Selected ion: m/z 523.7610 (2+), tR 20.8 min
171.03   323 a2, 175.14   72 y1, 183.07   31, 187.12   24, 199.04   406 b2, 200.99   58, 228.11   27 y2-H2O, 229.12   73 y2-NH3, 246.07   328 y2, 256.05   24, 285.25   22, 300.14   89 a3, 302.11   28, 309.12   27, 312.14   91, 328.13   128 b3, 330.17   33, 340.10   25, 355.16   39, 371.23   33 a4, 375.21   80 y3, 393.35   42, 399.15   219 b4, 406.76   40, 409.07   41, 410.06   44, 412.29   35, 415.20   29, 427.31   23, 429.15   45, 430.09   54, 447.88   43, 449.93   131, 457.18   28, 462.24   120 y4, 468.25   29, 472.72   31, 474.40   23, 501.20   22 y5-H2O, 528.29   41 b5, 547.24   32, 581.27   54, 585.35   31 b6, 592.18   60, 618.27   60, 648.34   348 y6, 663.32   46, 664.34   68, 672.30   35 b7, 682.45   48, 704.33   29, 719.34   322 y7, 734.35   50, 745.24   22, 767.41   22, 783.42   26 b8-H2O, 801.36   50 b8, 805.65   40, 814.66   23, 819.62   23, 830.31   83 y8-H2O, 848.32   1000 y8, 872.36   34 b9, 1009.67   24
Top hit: VVEAEGSEAR 99%
Formula: C42H71N13O18
Calculated monoisotopic mass: 1045.5040 Da
Precursor error: +3.3 ppm
Residues whose order the peaks leave open: none

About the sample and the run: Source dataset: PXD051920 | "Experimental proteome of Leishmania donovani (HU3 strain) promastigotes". The sample was taken from Leishmania donovani. The sample: strain: HU3; material: promastigote cells; time: mid-logarithmic growth phase; medium: RPMI with 10% fetal bovine serum and hemin. The protease used was trypsin. Measurements were performed with LTQ Orbitrap Velos as the instrument. Low-resolution MS/MS; allow 0.5 m/z on fragment masses.